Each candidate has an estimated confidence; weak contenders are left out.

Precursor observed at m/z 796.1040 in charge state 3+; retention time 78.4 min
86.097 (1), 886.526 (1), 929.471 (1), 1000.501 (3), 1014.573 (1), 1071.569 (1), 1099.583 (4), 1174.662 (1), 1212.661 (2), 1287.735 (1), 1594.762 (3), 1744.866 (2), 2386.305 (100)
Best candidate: IGRTEIEGSGVLC(+57.02)KEDIVAVLK
Estimated confidence: probable
Also possible: -
Elemental formula: C103H180N28O34S
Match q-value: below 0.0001
Protein: DNA-directed RNA polymerase subunit beta (rpoB, Q3K5Y1)
Residues: 414-435
Stretches of unproven order: I1-G10, C13-K14, E15-D16, V18-K22
Explained peaks:
mz,ion
2386.305,parent
1099.583,b11
1000.501,b10
1212.661,b12
1744.866,b16
86.097,Imm-L/I
886.526,y8
1287.735,y11
929.471,b17++
1174.662,y10

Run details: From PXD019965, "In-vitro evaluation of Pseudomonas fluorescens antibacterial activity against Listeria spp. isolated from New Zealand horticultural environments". The biological source of the sample is Pseudomonas fluorescens. Pseudomonas fluorescens isolates from an apple packhouse that inhibit Listeria on solid media were profiled by whole-cell lysate proteomics to compare secretion system proteins, especially the type VI secretion system, among strains. Four strains were analysed. Conditions of this sample: material: cells; medium: BHI broth; time: 24 h growth; extract: whole-cell lysate, tryptic digest. Digestion protease: trypsin. These spectra were measured on TripleTOF 6600.